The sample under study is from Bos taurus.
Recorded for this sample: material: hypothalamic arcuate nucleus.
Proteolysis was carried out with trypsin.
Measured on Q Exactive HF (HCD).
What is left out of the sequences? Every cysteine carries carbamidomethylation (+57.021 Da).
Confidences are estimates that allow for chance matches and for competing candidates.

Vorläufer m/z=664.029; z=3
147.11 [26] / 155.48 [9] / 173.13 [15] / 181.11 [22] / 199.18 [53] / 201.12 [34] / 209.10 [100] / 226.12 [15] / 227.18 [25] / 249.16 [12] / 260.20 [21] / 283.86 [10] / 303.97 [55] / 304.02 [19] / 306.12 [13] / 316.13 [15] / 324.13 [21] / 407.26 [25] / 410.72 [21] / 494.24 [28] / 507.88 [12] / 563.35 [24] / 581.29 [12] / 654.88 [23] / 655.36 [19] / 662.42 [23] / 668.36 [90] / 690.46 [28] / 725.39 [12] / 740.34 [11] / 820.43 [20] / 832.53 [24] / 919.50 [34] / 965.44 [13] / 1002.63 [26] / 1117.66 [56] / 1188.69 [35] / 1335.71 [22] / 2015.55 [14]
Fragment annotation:
y1+	147.11
y2+	260.20
y12++	668.36
b2+	227.18
b11+	1335.71
a2+	199.18
Match: LIEWLPQNDLLGHSNIK
Certainty: highly likely
Modified residues: none
Chemical formula: C91H144N24O26
Explained intensity: 23%
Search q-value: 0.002
Neutral mass: 1989.065 Da
Order not shown by the fragments: E3-L5, P6-L11, G12-N15
Probably mixed in: HADGIAVVGVFLK, charge 2, m/z 663.38; its peaks: b2+ 209.10, b3+ 324.13, y3+ 407.26, b5+ 494.24, y5+ 563.35, y6+ 662.42, b9+ 820.43, b10+ 919.50, y10+ 1002.63, y11+ 1117.66, y12+ 1188.69